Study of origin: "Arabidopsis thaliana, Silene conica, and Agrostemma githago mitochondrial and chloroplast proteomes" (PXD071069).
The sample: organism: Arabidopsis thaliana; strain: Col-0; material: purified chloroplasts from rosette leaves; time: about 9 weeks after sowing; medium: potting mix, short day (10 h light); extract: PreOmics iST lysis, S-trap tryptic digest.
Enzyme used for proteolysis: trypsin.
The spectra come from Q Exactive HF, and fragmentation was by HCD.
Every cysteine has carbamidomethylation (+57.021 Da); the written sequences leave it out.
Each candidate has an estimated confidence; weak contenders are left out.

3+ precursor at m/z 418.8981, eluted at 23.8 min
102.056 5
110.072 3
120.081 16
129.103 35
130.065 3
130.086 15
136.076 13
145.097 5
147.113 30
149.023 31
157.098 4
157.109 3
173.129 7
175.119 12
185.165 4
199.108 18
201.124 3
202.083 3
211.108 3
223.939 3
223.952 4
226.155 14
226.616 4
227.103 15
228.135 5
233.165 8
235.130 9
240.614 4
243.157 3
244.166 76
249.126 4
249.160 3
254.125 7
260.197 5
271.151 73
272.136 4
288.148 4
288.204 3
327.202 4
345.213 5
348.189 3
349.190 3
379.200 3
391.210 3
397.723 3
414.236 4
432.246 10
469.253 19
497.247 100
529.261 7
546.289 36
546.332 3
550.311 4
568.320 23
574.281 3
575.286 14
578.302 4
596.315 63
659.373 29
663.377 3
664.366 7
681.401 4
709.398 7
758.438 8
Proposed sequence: RNPEVLNSTPK, probability 0.99
Theoretical neutral mass: 1253.6728 Da | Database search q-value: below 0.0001 | Measured neutral mass: 1253.672 Da
Explained peaks: immonium E at 102.056; y1-H2O at 129.103; y1-NH3 at 130.086; y1 at 147.113; int(TP) at 199.108; int(NS) at 202.083; y2-H2O at 226.155; int(PE) at 227.103; int(LN) at 228.135; b4-NH3++ at 240.614; a2 at 243.157; y2 at 244.166; b4++ at 249.126; b2-NH3 at 254.125; b2 at 271.151; y3-H2O at 327.202; y3 at 345.213; y4-H2O at 414.236; y4 at 432.246; a4 at 469.253; b4 at 497.247; y5-NH3 at 529.261; y5 at 546.289; a5 at 568.320; b5-H2O at 578.302; b5 at 596.315; y6 at 659.373; a6 at 681.401; b6 at 709.398; y7 at 758.438